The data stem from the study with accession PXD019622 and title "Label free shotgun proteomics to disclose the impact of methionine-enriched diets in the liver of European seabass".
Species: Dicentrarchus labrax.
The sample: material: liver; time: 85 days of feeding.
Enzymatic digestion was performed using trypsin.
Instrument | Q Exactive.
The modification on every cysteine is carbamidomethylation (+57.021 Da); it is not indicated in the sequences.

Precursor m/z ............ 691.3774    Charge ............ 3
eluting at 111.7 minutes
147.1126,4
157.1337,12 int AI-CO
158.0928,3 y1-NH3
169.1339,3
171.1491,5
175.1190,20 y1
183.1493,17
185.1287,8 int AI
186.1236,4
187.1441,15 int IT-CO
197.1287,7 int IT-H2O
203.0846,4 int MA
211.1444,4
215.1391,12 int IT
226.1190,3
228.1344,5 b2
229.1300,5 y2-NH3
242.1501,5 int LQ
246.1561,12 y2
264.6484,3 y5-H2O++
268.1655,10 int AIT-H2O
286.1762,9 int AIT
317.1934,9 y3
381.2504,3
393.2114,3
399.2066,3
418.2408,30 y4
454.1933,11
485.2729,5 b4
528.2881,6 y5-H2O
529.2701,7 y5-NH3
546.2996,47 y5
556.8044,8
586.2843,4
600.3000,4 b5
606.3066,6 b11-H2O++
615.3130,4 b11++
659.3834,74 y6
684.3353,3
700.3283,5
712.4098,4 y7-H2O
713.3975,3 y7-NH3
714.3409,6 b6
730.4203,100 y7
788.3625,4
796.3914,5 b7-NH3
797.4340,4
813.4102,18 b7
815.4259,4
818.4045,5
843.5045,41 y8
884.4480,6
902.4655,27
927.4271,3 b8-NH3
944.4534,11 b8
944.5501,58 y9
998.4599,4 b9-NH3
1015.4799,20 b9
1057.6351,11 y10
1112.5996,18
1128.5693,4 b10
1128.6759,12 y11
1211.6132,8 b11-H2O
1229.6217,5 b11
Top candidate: INKEDNVMAITLALQTAAR (99%)
Monoisotopic mass: 2071.1096 Da
Explained intensity: 81%
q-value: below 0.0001
Protein's organism: Dicentrarchus labrax
Neutral mass: 2071.110 Da
Stretches of unproven order: I1-N2, K3-E4